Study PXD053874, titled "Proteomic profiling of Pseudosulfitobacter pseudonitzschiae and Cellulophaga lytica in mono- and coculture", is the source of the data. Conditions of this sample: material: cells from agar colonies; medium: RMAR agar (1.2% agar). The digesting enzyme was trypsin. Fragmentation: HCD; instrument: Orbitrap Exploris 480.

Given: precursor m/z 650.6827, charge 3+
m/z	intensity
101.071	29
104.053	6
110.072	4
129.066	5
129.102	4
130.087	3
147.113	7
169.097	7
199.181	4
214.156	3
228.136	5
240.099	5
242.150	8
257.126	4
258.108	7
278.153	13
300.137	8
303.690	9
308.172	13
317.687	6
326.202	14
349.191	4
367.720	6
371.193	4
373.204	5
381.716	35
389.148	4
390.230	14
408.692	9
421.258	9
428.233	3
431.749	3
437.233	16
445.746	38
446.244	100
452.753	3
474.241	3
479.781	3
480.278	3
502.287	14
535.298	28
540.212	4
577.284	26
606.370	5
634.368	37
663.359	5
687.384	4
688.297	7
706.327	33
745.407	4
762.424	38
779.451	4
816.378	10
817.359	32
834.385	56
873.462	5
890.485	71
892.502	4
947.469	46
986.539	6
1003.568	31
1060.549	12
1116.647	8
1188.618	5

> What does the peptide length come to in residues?
The peptide has 17 residues.

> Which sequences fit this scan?
VAHINVQQLLQEMPAMK (prob. 99%)

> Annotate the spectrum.
101.071: immonium Q | 104.053: immonium M | 110.072: immonium H | 129.102: y1-H2O | 130.087: y1-NH3 | 147.113: y1 | 169.097: internal-PA | 214.156: internal-QL-CO | 228.136: internal-IN | 240.099: internal-QE-H2O | 242.150: internal-QL | 257.126: internal-QQ | 258.108: internal-QE | 278.153: y2 | 300.137: internal-MPA | 308.172: b3 | 317.687: b6 2+ | 349.191: y3 | 371.193: internal-LQE | 373.204: b7-NH3 2+ | 381.716: b7 2+ | 389.148: internal-QEM | 408.692: y7-H2O 2+ | 421.258: b4 | 428.233: y4-H2O | 437.233: b8-NH3 2+ | 445.746: b8 2+ | 446.244: y4 | 474.241: y8 2+ | 502.287: b9 2+ | 535.298: b5 | 577.284: y5 | 606.370: a6 | 634.368: b6 | 687.384: b12 2+ | 706.327: y6 | 762.424: b7 | 816.378: y7-H2O | 817.359: y7-NH3 | 834.385: y7 | 873.462: b8-NH3 | 890.485: b8 | 947.469: y8 | 986.539: b9-NH3 | 1003.568: b9 | 1060.549: y9 | 1116.647: b10 | 1188.618: y10

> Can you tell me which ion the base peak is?
m/z 446.244, ion y4, the last 4 residues (PAMK), charge 1+.

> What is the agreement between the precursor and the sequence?
Calc. m/z 650.6815, error +1.8 ppm.

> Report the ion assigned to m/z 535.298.
At m/z 535.298 the ion is b5, which denotes the first 5 residues (VAHIN), charge 1+.

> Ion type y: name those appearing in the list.
y1, y2, y3, y4, y5, y6, y7, y8, y9 and y10.